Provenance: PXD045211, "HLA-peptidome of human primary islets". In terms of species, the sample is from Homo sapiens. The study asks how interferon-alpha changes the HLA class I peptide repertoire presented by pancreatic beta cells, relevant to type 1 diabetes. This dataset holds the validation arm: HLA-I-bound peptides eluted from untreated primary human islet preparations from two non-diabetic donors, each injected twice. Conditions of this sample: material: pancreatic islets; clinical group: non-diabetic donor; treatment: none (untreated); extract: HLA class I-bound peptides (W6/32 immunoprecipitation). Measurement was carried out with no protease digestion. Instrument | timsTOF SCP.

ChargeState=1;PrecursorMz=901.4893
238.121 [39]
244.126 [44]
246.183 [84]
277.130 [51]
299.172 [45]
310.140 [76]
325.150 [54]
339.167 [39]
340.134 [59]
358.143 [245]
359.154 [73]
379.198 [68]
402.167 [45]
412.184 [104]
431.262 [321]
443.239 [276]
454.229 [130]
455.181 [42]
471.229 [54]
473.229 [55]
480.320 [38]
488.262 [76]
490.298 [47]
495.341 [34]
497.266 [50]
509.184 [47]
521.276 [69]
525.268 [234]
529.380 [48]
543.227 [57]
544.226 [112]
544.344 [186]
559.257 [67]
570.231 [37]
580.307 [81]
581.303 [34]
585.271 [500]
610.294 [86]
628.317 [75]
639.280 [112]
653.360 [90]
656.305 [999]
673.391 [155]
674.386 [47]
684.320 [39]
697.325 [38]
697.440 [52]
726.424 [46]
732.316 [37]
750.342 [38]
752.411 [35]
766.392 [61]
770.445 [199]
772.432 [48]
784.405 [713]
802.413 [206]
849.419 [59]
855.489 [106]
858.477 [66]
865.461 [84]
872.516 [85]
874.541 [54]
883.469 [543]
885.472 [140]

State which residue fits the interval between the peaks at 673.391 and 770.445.
Observed difference: 97.054. Matching residue: proline (P). Residue mass: 97.053.

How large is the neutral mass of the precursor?
900.482 Da, which is the difference m/z − 1.00728 multiplied by 1.

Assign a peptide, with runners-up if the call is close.
MPEINAKV, probability 99%

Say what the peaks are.
y_2 (246.18); internal-INA (299.17); b_3 (358.14); y_4 (431.26); a_4 (443.24); internal-PEIN (454.23); b_4 (471.23); internal-PEINA (525.27); y_5 (544.34); b_5 (585.27); a_6 (628.32); b_6-NH3 (639.28); internal-PEINAK (653.36); b_6 (656.31); y_6 (673.39); y_6 isotope (674.39); b_7-H2O (766.39); y_7 (770.45); b_7 (784.41); prec-H2O (883.47)